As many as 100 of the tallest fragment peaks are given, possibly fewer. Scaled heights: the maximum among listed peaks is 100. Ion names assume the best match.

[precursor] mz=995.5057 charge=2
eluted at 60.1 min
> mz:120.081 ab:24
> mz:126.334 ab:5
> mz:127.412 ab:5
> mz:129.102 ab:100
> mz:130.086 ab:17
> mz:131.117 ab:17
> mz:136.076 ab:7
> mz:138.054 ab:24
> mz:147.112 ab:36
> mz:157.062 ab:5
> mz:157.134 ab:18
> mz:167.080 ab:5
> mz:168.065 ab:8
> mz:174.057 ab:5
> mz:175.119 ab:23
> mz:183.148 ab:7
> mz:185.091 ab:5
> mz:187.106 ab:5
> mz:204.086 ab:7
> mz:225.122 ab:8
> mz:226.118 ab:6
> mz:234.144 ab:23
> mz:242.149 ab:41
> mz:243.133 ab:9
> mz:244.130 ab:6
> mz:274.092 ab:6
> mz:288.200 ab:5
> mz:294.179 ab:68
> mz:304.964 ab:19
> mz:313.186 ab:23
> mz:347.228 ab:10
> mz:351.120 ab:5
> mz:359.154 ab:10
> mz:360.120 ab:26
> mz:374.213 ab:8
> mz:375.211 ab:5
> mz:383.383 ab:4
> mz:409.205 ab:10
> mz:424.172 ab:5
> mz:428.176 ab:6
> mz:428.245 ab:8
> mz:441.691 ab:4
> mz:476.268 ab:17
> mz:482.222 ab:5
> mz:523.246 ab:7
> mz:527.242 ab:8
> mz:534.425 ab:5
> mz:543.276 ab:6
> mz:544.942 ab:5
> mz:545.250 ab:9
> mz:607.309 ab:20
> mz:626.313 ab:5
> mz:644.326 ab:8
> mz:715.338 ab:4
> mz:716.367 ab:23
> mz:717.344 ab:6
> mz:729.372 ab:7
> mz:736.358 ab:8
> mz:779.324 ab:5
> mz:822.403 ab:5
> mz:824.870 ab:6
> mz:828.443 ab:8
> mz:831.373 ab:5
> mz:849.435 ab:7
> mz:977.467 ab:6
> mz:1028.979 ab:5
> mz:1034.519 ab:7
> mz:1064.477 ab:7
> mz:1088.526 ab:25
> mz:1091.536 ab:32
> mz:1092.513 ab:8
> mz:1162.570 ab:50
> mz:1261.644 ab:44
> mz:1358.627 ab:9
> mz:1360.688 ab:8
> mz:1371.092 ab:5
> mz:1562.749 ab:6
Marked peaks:
mz,ion
147.112,y1 +K
234.144,y2 +S
347.228,y3 +L
476.268,y4 +E
607.309,y5 +M
736.358,y6 +E
849.435,y7 +I
1034.519,y10 +GGA
1091.536,y11 +G
1162.570,y12 +A
1261.644,y13 +V
1360.688,y14 +V
1562.749,y16 +DS
428.245,b4
543.276,b5 +D
729.372,b7 +SV
828.443,b8 +V
822.403,b17^2
129.102,y1-18
130.086,y1-17
157.134,a2
242.149,int(GAI)
359.154,int(KN[Deamidated]D)
Candidate: AIKN[Deamidated]DSVVAGGGAIEMELSK
Match confidence: 0.90
Mods: deamidation on N4
Chemical formula: C84H144N22O31S
Theoretical neutral mass: 1989.0089 Da
Precursor mass error: -6.0 ppm
Backbone bonds with an ion: 14 of 19
Source protein: T-complex protein 1 subunit eta (Cct7, P80313)
Residues: 399-418
Measured neutral mass: 1988.997 Da
Order not fixed by the main ion series: A1-N4, G11-A13

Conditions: Taxonomy: Mus musculus. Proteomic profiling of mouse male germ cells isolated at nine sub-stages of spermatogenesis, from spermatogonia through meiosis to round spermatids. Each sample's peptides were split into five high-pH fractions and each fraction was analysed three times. Protease: trypsin. Peptides were fragmented with HCD and the spectra were recorded on Q Exactive HF.